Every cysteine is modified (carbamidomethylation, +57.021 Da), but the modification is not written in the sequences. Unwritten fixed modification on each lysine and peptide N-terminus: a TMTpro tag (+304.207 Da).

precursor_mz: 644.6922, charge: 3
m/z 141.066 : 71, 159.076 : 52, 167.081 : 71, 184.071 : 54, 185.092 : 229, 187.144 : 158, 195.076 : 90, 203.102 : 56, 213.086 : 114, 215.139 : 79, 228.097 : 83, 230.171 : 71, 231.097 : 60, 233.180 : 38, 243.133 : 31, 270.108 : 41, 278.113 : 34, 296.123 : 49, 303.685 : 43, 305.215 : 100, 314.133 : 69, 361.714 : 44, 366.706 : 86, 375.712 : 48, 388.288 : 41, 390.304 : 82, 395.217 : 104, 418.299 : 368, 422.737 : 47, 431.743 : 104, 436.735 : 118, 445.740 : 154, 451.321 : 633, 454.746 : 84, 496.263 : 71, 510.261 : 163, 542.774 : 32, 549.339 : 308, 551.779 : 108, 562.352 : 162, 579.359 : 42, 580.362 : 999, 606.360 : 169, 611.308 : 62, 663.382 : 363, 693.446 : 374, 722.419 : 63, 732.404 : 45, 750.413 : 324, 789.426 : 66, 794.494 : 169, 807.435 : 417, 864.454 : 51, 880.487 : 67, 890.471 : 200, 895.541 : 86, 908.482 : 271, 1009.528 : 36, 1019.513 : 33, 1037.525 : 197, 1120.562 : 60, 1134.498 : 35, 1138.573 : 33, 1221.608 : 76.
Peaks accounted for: y1 +K at 451.321, y2 +E at 580.362, y3 +L at 693.446, y4 +T at 794.494, y5 +T at 895.541, b1 +I at 418.299, b2 +M at 549.339, b3 +G at 606.360, b4 +G at 663.382, b5 +S at 750.413, b6 +G at 807.435, b7 +T at 908.482, b8 +E at 1037.525, b9 +T at 1138.573, y2-H2O at 562.352, b5-H2O at 732.404, b6-H2O at 789.426, b7-H2O at 890.471, b8-H2O at 1019.513, b9-H2O at 1120.562, b10-H2O at 1221.608, a1 at 390.304, a5 at 722.419, a7 at 880.487, a8 at 1009.528, internal GT-H2O at 141.066, internal GT at 159.076, internal TT-H2O at 185.092, internal TL-CO at 187.144, internal TT at 203.102, internal TE-H2O at 213.086, internal TL at 215.139, internal TE at 231.097, internal LE at 243.133, tag ion at 305.215
Best candidate: IMGGSGTETTLEK
Probability correct: 0.99
Molecular formula: C70[13C]14H144N16[15N]4O28S
Theoretical neutral mass: 1931.0531 Da
Mass error: +0.9 ppm
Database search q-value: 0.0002
Residues whose order the peaks leave open: none

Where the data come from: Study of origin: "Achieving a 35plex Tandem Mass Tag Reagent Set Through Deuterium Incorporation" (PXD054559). The specimen is from Homo sapiens. Sample details: material: cells. Peptides were produced with trypsin as the protease. Fragmented by HCD.